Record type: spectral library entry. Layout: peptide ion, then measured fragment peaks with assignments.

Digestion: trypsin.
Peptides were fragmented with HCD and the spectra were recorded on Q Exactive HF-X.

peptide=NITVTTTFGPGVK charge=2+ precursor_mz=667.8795
120.083 85 imm(F)
141.104 49
147.114 33 y1
155.120 94
173.131 79 internal-TV-CO
175.121 28
183.116 121 internal-TV-H2O
200.142 999 a2
201.126 100 internal-TV
228.138 398 b2
229.121 118
246.159 28
286.143 49
294.186 63
300.947 35
311.176 283 b3-H2O
329.186 111 b3
375.208 34
400.261 123 y4
410.245 81 b4-H2O
433.212 34
457.283 135 y5
494.279 39
498.279 41
504.248 30
545.292 29
554.282 33
604.354 87 y6
658.868 33 precursor-H2O++
689.331 180
705.402 94 y7
790.380 266
806.450 138 y8
907.500 428 y9
937.451 109
994.472 267
1006.570 221 y10
1089.600 28 y11-H2O
1107.617 620 y11
1222.582 34
ID confidence: firm

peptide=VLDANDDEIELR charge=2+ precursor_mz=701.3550
101.073 171
110.073 130
120.083 307
129.104 158
136.078 300
147.115 182
157.099 787
175.122 361 y1
185.167 999 a2
205.103 809
213.163 407 b2
218.152 117
229.122 229
233.099 312
234.148 128
242.153 137
288.207 191 y2
303.218 324
328.191 388 b3
371.196 490
417.252 147 y3
484.284 187
530.338 123 y4
572.350 384
658.424 182
659.381 154 y5
684.407 300
766.395 437
774.410 208 y6
799.477 134
804.375 121
865.465 239
889.440 203 y7
936.467 158
993.527 303
1003.482 300 y8
1074.518 269 y9
1092.602 119
1163.634 130
1189.549 735 y10
ID confidence: firm

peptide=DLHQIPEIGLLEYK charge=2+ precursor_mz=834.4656
104.055 97
110.073 363 imm(H)
129.104 264 y1-H2O
130.088 90 y1-NH3
136.078 109 imm(Y)
147.115 234 y1
173.095 97
200.142 104
260.200 104
266.128 205 internal-HQ
287.139 215
310.181 245 y2
348.171 145 b3-H2O
366.182 556 b3
379.214 193 internal-LHQ
383.210 158
428.292 128
439.225 145 y3
494.243 872 b4
552.312 110 y4
579.337 94 y10-NH3++
607.329 575 b5
720.409 251 y12++
722.421 110 y6
752.431 118
888.428 267
906.455 107
986.965 112
1007.517 146
1016.532 98
1019.540 99
1052.485 114
1061.602 999 y9
1119.584 91
1120.595 324
1147.570 88
1174.688 277 y10
1285.726 108 y11-NH3
1302.750 141 y11
1469.671 94
ID confidence: firm